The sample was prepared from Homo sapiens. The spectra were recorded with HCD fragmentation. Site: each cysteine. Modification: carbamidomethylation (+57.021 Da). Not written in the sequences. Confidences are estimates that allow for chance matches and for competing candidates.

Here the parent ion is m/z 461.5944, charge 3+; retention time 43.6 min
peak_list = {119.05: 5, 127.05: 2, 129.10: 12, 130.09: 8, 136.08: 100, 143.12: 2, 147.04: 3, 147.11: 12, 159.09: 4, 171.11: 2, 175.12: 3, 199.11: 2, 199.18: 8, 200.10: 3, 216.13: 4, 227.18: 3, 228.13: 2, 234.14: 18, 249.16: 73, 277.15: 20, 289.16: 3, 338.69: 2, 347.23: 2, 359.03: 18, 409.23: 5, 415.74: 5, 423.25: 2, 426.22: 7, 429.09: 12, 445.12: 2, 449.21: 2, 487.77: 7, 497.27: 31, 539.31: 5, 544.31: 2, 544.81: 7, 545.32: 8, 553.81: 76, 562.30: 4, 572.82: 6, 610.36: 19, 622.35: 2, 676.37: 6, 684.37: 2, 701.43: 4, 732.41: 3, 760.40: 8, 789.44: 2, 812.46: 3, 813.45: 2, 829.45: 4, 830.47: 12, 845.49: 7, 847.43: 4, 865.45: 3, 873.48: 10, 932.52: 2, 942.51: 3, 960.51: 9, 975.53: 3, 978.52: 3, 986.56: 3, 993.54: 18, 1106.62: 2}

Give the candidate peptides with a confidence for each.
- YLLYERPTLSK (confidence 0.99)

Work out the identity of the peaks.
- 129.10: y1-H2O
- 130.09: y1-NH3
- 136.08: imm Y
- 147.11: y1
- 171.11: internal-PT-CO
- 199.11: internal-PT
- 199.18: internal-LL-CO
- 216.13: y2-H2O
- 227.18: internal-LL
- 234.14: y2
- 249.16: a2
- 277.15: b2
- 347.23: y3
- 415.74: y7 2+
- 449.21: internal-YER
- 497.27: y8 2+
- 544.81: y9-H2O 2+
- 553.81: y9 2+
- 562.30: internal-LYER
- 610.36: y10 2+
- 701.43: y6
- 812.46: y7-H2O
- 813.45: y7-NH3
- 830.47: y7
- 975.53: y8-H2O
- 993.54: y8
- 1106.62: y9

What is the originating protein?
Biotinidase (BTD, P43251), residues 425 to 435.